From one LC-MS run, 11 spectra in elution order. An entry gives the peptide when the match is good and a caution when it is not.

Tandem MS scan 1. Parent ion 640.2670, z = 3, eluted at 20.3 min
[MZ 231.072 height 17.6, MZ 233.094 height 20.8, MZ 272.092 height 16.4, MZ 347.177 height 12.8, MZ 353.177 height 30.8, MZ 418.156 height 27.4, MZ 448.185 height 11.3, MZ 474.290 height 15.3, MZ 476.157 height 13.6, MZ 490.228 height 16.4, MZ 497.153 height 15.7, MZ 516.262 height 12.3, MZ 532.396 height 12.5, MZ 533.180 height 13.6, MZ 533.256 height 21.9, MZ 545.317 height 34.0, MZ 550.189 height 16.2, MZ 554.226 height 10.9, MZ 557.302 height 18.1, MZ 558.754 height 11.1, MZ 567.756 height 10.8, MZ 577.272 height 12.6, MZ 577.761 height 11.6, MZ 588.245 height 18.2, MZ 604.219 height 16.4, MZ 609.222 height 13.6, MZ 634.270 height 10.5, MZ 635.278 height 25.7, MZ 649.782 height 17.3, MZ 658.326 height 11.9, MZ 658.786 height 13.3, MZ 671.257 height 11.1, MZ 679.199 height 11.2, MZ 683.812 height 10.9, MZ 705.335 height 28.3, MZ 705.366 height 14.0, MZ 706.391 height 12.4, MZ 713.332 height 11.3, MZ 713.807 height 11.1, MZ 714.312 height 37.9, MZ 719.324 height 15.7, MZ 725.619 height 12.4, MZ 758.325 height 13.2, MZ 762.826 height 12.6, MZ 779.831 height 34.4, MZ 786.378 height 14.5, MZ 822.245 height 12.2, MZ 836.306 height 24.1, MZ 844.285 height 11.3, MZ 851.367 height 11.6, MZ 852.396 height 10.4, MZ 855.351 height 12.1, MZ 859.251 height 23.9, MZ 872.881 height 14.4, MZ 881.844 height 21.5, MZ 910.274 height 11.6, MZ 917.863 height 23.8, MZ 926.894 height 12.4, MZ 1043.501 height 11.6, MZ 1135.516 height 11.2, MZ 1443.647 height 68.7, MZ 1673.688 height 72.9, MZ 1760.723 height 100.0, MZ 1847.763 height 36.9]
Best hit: ASSDDQYSSC[+57.0215]LC[+57.0215]ANGRK (prob. 99%)
Formula: C74H119N25O31S2 | Calculated monoisotopic mass: 1917.7945 Da | Precursor mass error: -8.0 ppm | Precursor neutral mass: 1917.779 Da
Explained peaks:
y6++: 353.177
internal SSC[+57.0215]L: 448.185
b5: 476.157
y9++: 533.256
y5: 545.317
y10-H2O++: 567.756
b6: 604.219
precursor-H2O+++: 634.270
y11-NH3++: 649.782
y6: 705.335
y12-H2O++: 713.332
y12-NH3++: 713.807
y13++: 779.831
b8-H2O: 836.306
y10-NH3: 1135.516
y12: 1443.647
y14: 1673.688
y15: 1760.723
y16: 1847.763

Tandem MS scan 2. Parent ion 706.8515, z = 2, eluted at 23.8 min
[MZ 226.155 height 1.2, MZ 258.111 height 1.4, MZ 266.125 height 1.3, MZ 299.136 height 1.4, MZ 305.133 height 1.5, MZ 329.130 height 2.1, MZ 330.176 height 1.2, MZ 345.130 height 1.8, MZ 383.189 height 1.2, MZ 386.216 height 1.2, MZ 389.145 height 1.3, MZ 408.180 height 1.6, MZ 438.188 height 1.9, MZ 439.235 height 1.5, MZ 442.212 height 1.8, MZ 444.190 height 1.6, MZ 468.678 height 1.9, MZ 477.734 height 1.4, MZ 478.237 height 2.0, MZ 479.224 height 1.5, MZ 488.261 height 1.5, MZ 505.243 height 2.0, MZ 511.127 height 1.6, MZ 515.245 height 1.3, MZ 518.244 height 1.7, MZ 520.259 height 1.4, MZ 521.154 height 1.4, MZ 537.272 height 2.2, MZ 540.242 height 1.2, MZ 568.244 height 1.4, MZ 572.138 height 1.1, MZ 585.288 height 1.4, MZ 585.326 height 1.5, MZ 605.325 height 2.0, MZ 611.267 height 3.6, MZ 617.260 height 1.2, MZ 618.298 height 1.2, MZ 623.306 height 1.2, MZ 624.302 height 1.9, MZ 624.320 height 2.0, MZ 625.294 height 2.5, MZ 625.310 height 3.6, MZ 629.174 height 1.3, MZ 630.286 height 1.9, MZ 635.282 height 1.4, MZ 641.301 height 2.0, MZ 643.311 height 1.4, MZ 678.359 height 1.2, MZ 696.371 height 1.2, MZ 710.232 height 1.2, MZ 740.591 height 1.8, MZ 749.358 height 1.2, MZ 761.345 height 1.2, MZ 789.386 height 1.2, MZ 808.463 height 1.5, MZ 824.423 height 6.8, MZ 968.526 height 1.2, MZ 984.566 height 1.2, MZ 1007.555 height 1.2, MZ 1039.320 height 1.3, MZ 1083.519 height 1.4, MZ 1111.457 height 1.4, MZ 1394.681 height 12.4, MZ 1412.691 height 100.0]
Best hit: KGGSMQTVSSQFR (prob. 90%)
Formula: C58H97N19O20S | Calculated monoisotopic mass: 1411.6878 Da | Precursor mass error: +0.5 ppm | Precursor neutral mass: 1411.688 Da
Explained peaks:
b4: 330.176
b5-NH3: 444.190
y4-NH3: 520.259
y4: 537.272
b12-NH3++: 611.267
y5: 624.302
b8: 789.386
y7: 824.423
y9: 1083.519
precursor: 1412.691

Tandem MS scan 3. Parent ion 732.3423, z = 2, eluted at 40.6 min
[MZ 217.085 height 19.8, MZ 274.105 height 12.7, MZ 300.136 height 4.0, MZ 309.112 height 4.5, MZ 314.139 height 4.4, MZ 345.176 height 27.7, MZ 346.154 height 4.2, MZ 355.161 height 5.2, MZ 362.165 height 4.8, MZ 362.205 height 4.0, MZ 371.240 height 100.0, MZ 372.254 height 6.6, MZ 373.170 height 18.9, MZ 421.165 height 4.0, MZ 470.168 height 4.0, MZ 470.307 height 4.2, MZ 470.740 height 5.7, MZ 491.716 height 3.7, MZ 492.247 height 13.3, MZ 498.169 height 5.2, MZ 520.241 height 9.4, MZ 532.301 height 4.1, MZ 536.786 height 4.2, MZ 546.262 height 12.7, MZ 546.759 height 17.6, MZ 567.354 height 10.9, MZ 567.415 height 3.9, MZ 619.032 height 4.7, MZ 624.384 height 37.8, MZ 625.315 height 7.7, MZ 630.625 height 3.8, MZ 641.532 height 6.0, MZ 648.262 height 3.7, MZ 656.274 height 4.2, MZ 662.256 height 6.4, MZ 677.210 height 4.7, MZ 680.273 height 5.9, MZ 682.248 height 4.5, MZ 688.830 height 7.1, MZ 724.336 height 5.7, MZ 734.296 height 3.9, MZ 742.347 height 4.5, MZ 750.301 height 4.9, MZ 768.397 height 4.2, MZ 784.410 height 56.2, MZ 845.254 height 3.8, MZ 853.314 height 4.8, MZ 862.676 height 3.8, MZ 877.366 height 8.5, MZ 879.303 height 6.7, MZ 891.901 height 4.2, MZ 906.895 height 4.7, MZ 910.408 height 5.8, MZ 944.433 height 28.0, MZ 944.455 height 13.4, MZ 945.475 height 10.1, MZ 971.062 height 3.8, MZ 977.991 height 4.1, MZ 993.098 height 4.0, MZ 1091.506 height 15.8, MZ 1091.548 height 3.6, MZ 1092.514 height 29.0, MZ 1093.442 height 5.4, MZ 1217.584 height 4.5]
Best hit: SEGVFC[+57.0215]C[+57.0215]GPVPVR (prob. 99%)
Formula: C62H98N18O19S2 | Calculated monoisotopic mass: 1462.6697 Da | Precursor mass error: +0.2 ppm | Precursor neutral mass: 1462.670 Da
Explained peaks:
b2: 217.085
b3: 274.105
a4: 345.176
b4-H2O: 355.161
y3: 371.240
b4: 373.170
y4: 470.307
a5: 492.247
b5: 520.241
y9++: 546.262
y5: 567.354
y6: 624.384
b6-H2O: 662.256
b6: 680.273
y12++: 688.830
y7: 784.410
b8-H2O: 879.303
y8: 944.433
y9: 1091.506
b10: 1093.442

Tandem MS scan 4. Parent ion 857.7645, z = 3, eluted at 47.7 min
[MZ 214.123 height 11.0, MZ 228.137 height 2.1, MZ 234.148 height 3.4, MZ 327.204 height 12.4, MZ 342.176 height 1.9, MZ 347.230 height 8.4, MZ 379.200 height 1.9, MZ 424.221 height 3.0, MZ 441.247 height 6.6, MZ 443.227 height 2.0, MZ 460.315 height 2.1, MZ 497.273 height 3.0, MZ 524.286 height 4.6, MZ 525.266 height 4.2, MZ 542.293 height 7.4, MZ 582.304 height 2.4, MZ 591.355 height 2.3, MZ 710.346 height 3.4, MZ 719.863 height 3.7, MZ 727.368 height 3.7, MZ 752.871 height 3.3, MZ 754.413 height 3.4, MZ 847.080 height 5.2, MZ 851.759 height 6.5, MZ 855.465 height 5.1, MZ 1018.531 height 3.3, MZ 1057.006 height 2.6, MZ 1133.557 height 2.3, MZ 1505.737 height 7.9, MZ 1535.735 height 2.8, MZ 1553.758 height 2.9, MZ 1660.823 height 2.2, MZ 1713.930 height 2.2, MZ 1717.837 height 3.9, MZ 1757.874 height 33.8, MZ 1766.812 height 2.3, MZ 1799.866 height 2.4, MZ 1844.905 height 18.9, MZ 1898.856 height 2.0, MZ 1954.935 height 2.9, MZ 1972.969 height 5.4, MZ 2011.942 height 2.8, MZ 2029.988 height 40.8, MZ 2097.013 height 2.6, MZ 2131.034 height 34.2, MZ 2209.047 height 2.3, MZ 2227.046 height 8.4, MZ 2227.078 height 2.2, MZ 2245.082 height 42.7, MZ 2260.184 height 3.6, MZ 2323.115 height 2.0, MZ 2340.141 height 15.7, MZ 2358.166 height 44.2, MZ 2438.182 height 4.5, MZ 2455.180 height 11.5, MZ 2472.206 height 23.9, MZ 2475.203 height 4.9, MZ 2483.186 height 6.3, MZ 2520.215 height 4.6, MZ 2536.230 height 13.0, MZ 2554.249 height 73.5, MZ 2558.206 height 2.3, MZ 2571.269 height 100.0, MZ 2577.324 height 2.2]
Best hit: VNLNTGQSPGVKDQDYTFM[+15.9949]ILSK (prob. 99%)
Formula: C112H179N29O38S | Calculated monoisotopic mass: 2570.2687 Da | Precursor mass error: +1.2 ppm | Precursor neutral mass: 2570.272 Da
Explained peaks:
internal NL: 228.137
y2: 234.148
b3: 327.204
internal NLN: 342.176
y3: 347.230
b4-NH3: 424.221
b4: 441.247
internal NLNT: 443.227
y4: 460.315
internal PGVKD: 497.273
b5-H2O: 524.286
b5-NH3: 525.266
b5: 542.293
b7-NH3: 710.346
b14++: 719.863
b7: 727.368
y12++: 752.871
y6: 754.413
precursor-H2O+++: 851.759
y7: 855.465
y8: 1018.531
y19-H2O++: 1057.006
y9: 1133.557
b15-H2O: 1535.735
b15: 1553.758
y14: 1660.823
y15: 1757.874
b17-H2O: 1799.866
y16: 1844.905
y17: 1972.969
y18: 2029.988
y19: 2131.034
y20-H2O: 2227.078
y20: 2245.082
y21-H2O: 2340.141
y21: 2358.166
y22-NH3: 2455.180
y22: 2472.206
precursor: 2571.269

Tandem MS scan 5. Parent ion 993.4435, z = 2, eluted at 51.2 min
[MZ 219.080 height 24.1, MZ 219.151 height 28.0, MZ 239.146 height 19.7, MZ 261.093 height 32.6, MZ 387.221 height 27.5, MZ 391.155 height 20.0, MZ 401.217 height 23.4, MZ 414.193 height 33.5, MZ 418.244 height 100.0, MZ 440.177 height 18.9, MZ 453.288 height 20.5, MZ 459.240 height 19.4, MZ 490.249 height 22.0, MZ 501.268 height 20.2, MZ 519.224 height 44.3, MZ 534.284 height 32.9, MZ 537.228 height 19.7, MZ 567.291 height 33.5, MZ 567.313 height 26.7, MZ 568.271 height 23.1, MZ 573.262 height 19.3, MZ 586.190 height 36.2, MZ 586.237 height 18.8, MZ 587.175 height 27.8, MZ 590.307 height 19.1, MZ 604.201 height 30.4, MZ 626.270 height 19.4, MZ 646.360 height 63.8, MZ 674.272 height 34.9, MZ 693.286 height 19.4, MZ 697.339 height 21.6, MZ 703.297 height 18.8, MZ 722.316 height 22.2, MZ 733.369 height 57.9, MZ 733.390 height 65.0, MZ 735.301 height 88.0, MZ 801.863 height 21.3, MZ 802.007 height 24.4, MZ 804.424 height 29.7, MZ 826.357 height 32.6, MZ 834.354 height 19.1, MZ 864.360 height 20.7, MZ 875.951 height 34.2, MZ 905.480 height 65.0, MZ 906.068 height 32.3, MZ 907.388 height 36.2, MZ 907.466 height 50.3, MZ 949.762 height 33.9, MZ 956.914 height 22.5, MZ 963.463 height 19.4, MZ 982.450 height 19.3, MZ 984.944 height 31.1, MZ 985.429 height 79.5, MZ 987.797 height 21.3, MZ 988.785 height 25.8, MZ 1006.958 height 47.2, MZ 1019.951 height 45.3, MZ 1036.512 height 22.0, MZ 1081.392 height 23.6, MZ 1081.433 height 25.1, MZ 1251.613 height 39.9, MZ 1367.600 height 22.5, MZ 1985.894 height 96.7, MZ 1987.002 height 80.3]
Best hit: AC[+57.0215]SDSTLSQMTASLDSVGR (prob. 90%)
Formula: C77H132N24O33S2 | Calculated monoisotopic mass: 1984.8830 Da | Precursor mass error: -5.3 ppm | Precursor neutral mass: 1984.872 Da
Explained peaks:
y4-NH3: 401.217
y4: 418.244
b6-H2O: 604.201
y6: 646.360
y14++: 733.369
y7: 733.390
b7: 735.301
y8: 804.424
y9: 905.480
precursor-NH3++: 984.944
y10: 1036.512
b10: 1081.433
y12: 1251.613
precursor: 1985.894

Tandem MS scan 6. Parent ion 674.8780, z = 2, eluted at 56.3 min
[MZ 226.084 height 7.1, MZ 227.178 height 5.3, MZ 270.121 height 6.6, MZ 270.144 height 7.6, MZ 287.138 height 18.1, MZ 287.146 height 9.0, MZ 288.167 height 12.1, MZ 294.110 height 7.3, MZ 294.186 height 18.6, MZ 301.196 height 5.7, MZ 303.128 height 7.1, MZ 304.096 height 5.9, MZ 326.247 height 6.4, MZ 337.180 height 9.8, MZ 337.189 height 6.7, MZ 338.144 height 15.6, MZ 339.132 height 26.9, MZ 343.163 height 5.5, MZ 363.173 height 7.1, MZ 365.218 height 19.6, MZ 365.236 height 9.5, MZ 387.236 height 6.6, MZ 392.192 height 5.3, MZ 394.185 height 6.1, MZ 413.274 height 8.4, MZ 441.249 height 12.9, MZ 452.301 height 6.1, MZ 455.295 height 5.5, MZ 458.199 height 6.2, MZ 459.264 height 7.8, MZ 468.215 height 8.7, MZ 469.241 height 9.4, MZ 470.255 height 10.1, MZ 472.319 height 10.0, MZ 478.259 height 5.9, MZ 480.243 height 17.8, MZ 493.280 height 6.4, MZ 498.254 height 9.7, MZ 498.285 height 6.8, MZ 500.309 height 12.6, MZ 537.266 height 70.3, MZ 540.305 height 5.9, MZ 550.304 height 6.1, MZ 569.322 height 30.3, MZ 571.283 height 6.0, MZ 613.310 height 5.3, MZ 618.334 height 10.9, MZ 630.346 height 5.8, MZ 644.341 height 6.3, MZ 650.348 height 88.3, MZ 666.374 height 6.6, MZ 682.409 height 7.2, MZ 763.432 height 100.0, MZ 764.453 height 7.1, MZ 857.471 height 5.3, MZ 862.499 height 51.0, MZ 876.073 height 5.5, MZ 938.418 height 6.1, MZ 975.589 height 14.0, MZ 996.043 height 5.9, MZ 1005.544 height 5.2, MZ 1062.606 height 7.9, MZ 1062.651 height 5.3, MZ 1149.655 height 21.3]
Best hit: AQSSLVLIGDAFK (prob. 99%)
Formula: C61H101N15O19 | Calculated monoisotopic mass: 1347.7398 Da | Precursor mass error: +1.2 ppm | Precursor neutral mass: 1347.741 Da
Explained peaks:
b3: 287.138
y2: 294.186
internal QSS: 303.128
y3: 365.218
internal SLVL: 413.274
b5-H2O: 469.241
y4: 480.243
y5: 537.266
y12-H2O++: 630.346
y6: 650.348
precursor-NH3++: 666.374
y7: 763.432
y8: 862.499
y9: 975.589
y10: 1062.606
y11: 1149.655

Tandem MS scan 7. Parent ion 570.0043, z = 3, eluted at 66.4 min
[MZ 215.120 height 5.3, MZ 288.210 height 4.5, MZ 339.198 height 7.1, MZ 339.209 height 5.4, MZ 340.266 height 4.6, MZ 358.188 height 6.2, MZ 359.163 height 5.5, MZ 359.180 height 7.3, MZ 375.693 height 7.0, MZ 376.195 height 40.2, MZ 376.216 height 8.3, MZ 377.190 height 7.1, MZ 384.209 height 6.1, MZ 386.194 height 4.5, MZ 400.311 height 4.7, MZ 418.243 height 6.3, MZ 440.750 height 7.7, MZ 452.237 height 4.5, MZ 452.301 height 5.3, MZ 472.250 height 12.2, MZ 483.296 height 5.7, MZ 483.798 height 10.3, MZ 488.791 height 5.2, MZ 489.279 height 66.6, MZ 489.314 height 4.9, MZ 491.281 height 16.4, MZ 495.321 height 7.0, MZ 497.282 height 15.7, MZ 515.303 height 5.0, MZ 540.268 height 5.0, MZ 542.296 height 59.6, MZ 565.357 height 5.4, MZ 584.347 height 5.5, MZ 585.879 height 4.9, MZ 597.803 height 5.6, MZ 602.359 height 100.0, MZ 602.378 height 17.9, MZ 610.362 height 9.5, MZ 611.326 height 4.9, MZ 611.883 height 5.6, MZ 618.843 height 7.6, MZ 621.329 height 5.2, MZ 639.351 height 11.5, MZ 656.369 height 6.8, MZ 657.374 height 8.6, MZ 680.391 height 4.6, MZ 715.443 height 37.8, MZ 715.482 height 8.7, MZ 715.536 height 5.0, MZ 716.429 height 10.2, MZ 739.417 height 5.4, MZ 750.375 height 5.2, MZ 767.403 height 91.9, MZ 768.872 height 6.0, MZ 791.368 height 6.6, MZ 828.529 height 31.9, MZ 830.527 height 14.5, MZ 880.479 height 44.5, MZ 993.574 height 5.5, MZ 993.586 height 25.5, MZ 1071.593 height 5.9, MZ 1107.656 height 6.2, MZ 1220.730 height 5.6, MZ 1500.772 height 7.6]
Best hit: KQEGIPQVLILLSGGR (prob. 90%)
Formula: C76H134N22O22 | Calculated monoisotopic mass: 1707.0043 Da | Precursor mass error: -7.7 ppm | Precursor neutral mass: 1706.991 Da
Explained peaks:
y4-H2O: 358.188
y4-NH3: 359.163
y4: 376.195
b8++: 440.750
y5-NH3: 472.250
y5: 489.279
b9++: 497.282
y6-H2O: 584.347
y6: 602.359
b11++: 610.362
y7: 715.443
y8: 828.529
b8: 880.479
b9: 993.574

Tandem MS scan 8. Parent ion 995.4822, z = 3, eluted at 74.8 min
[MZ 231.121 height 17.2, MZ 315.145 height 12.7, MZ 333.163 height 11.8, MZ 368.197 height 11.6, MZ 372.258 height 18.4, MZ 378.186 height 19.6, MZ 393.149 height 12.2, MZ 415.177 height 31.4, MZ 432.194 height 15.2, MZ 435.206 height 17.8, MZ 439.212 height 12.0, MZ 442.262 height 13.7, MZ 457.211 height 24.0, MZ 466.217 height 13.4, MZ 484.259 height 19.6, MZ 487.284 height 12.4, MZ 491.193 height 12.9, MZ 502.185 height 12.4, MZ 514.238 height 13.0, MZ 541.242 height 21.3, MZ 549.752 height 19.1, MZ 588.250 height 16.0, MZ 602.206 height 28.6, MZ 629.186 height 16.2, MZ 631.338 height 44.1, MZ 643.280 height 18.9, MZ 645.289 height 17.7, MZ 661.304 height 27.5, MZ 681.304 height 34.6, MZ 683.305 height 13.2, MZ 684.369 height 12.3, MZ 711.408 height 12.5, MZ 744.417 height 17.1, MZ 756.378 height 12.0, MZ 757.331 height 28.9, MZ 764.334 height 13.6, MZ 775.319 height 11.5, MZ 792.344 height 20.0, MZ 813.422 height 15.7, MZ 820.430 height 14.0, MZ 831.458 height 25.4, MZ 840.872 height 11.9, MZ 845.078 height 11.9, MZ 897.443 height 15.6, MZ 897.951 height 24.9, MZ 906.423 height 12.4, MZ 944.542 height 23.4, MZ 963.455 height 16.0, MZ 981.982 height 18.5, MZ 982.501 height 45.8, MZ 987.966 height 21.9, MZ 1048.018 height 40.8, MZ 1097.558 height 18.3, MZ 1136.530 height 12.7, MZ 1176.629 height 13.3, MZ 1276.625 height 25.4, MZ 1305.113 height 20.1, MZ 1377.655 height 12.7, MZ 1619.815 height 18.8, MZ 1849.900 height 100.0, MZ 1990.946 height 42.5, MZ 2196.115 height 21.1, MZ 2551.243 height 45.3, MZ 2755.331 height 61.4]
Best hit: VMFGPEM[+15.9949]VM[+15.9949]LGPDEQFTVLSLSGDKPK (prob. 80%) / VMFGPEMVM[+15.9949]LGP[+15.9949]DEQFTVLSLSGDKPK (prob. 10%)
Precursor neutral mass: 2983.425 Da
Explained peaks (best match):
y3: 372.258
b3: 378.186
b4: 435.206
y4: 487.284
y6: 631.338
b6-H2O: 643.280
b6: 661.304
y7: 744.417
y8: 831.458
y9: 944.542
y25++: 1377.655

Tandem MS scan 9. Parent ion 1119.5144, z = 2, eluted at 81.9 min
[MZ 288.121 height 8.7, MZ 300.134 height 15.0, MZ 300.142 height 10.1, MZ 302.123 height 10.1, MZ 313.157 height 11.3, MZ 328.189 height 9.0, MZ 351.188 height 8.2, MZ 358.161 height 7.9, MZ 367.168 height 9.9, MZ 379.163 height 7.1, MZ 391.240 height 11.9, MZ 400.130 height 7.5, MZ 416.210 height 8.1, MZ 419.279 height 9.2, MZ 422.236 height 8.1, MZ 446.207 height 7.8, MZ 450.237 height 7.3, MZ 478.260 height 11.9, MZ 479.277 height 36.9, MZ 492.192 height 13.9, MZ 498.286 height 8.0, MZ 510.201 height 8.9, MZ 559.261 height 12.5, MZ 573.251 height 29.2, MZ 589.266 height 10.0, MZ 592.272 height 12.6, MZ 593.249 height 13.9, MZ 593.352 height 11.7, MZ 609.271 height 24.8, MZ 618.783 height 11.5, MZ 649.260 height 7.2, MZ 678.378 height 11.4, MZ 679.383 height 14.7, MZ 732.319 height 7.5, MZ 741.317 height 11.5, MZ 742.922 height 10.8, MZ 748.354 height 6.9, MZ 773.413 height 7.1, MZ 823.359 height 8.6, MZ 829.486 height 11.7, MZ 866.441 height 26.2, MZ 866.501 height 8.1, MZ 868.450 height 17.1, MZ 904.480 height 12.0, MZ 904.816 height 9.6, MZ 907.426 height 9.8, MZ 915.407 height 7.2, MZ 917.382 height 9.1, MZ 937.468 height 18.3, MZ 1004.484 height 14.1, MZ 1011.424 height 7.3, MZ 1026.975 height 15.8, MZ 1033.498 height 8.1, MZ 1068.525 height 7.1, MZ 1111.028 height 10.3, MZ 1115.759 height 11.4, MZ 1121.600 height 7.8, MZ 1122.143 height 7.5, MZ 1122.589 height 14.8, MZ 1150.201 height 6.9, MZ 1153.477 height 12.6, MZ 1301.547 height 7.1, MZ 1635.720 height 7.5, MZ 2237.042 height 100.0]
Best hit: VMSGSFMTSLEMAGMSLSLMK (prob. 90%)
Formula: C94H160N22O30S5 | Calculated monoisotopic mass: 2237.0274 Da | Precursor mass error: -5.9 ppm | Precursor neutral mass: 2237.014 Da
Explained peaks:
b3-H2O: 300.134
y3: 391.240
b6: 609.271
y6: 678.378
b8-H2O: 823.359
y8: 866.441
y9: 937.468
y19++: 1004.484
y10: 1068.525
precursor-NH3++: 1111.028
b12: 1301.547

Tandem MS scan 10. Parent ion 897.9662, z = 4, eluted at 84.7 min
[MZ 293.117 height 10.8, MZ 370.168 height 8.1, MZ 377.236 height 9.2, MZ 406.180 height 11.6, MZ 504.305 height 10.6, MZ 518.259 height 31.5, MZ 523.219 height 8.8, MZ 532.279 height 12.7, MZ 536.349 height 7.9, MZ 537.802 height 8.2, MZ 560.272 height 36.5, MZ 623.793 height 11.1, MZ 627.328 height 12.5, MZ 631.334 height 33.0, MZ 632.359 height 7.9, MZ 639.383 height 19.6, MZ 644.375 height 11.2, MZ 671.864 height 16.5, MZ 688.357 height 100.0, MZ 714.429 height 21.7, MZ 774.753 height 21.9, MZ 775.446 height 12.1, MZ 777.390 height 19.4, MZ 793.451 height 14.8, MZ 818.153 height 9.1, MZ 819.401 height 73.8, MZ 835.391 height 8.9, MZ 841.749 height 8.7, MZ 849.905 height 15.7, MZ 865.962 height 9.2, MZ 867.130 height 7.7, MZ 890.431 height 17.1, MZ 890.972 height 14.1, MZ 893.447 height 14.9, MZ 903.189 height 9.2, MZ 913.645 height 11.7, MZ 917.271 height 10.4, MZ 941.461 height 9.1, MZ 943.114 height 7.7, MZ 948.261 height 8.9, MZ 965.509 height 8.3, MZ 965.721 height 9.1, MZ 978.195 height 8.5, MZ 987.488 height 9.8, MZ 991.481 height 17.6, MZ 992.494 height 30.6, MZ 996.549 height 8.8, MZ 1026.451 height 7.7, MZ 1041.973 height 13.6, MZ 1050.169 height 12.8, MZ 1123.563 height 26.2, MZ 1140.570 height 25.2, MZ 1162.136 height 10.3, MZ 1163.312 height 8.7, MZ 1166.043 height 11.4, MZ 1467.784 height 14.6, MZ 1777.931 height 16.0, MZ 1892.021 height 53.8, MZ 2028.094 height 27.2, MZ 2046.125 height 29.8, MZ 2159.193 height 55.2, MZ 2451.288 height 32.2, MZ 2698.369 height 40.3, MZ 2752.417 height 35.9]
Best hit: HSLYYIYTALSRPVNLPGIYEFTAMGLLDDR (prob. 90%)
Formula: C166H250N40O47S | Calculated monoisotopic mass: 3587.8123 Da | Precursor mass error: +6.5 ppm | Precursor neutral mass: 3587.836 Da
Explained peaks:
y4: 518.259
internal PGIYE: 560.272
y5: 631.334
y6: 688.357
b20+++: 774.753
b6: 777.390
y7: 819.401
y8: 890.431
precursor-H2O++++: 893.447
y9: 991.481
b16: 1892.021
b18-H2O: 2028.094
b19: 2159.193
b21: 2451.288
b24-H2O: 2752.417

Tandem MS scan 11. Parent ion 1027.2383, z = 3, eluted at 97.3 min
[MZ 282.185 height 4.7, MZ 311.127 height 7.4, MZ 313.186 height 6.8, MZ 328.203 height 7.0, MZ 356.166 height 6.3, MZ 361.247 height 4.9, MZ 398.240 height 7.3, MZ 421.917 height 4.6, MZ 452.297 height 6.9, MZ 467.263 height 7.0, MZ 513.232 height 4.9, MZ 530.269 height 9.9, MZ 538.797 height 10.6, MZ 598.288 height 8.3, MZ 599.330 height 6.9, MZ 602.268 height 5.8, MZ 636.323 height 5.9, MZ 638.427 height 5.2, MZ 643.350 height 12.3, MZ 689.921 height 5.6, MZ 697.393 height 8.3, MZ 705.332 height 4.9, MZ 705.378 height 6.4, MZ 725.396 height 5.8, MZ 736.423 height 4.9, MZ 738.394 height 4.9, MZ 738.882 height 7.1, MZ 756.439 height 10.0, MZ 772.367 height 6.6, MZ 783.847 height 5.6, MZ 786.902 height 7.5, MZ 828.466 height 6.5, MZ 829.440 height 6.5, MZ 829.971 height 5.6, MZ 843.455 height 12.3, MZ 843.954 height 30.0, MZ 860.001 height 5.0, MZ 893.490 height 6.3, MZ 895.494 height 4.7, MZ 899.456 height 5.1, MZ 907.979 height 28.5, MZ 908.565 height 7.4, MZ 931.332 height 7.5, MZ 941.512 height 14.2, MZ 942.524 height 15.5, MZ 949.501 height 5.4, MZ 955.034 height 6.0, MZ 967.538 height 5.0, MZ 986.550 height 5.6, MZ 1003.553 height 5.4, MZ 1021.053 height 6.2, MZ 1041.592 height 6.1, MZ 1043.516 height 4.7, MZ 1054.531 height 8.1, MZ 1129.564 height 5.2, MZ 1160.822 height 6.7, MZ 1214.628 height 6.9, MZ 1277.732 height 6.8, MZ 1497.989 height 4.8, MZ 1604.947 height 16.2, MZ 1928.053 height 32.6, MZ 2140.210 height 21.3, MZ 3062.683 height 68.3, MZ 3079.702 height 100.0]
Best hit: HAFEIIHLLTGENPLQILVNAIINSGPR (prob. 90%)
Formula: C140H227N39O39 | Calculated monoisotopic mass: 3078.6978 Da | Precursor mass error: -1.5 ppm | Precursor neutral mass: 3078.693 Da
Explained peaks:
b3: 356.166
y5-NH3: 513.232
y5: 530.269
b5: 598.288
y6: 643.350
b13++: 738.394
y7: 756.439
b14++: 786.902
b15++: 843.455
y16++: 860.001
y9: 941.512
b17-H2O++: 955.034
y19++: 1003.553
y15: 1604.947
precursor: 3079.702

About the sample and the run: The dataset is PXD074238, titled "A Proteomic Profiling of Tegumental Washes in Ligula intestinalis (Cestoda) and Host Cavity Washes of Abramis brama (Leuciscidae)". Sample details: extract: PBS wash with protease inhibitors. Enzymatic digestion was performed using trypsin. Acquisition instrument: timsTOF Pro.